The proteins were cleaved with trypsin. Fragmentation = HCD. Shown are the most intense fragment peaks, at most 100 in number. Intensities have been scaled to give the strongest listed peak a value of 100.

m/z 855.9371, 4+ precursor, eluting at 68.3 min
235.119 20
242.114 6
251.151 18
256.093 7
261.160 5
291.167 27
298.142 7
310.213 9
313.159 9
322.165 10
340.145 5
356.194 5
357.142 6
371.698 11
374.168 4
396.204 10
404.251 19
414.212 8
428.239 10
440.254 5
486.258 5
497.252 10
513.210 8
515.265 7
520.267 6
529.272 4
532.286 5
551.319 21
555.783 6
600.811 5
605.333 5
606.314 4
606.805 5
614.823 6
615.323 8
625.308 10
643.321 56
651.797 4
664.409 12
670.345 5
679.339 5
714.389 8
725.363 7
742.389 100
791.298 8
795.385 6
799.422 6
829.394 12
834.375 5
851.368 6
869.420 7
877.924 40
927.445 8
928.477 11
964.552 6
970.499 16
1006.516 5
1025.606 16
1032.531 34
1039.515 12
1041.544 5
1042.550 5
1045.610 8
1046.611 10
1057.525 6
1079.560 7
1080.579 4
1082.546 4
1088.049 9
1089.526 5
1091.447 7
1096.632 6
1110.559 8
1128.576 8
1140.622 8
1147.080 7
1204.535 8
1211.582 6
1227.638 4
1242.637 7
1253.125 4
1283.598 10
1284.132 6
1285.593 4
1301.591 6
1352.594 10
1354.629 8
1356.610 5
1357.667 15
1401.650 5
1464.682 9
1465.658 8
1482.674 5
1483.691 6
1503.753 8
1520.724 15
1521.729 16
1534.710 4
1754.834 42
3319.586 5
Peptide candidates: {"HIYTQVIDSATQPLVPHYDYDSNVLFLSGK": "firm, 99%"}
Chemical formula: C157H234N38O48
Precursor mass error: +4.5 ppm
Matched intensity: 69%
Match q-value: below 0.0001
Precursor neutral mass: 3419.719 Da
Fragment ions: [(291.17, "y(3)"), (404.25, "y(4)"), (551.32, "y(5)"), (664.41, "y(6)"), (964.55, "y(9)"), (1079.56, "y(10)"), (1242.64, "y(11)"), (1520.72, "y(13)"), (829.39, "y(14)++"), (1754.83, "y(15)"), (877.92, "y(15)++"), (927.45, "y(16)++"), (1147.08, "y(20)++"), (251.15, "b(2)"), (414.21, "b(3)"), (515.27, "b(4)"), (643.32, "b(5)"), (322.17, "b(5)++"), (742.39, "b(6)"), (371.70, "b(6)++"), (428.24, "b(7)++"), (970.50, "b(8)"), (1057.53, "b(9)"), (529.27, "b(9)++"), (1128.58, "b(10)"), (615.32, "b(11)++"), (1357.67, "b(12)"), (679.34, "b(12)++"), (1032.53, "b(18)++"), (869.42, "y(15)-NH3++"), (1088.05, "y(19)-NH3++"), (396.20, "b(3)-H2O"), (497.25, "b(4)-H2O"), (625.31, "b(5)-H2O"), (313.16, "b(5)-H2O++"), (725.36, "b(6)-NH3"), (1039.52, "b(9)-H2O"), (520.27, "b(9)-H2O++"), (1110.56, "b(10)-H2O"), (555.78, "b(10)-H2O++"), (606.31, "b(11)-H2O++"), (606.81, "b(11)-NH3++"), (670.35, "b(12)-H2O++"), (714.39, "a(6)"), (235.12, "int. PH"), (261.16, "int. LF"), (310.21, "int. PLV"), (513.21, "int. PHYD"), (791.30, "int. PHYDYD"), (1521.73, "y(13) isotope")]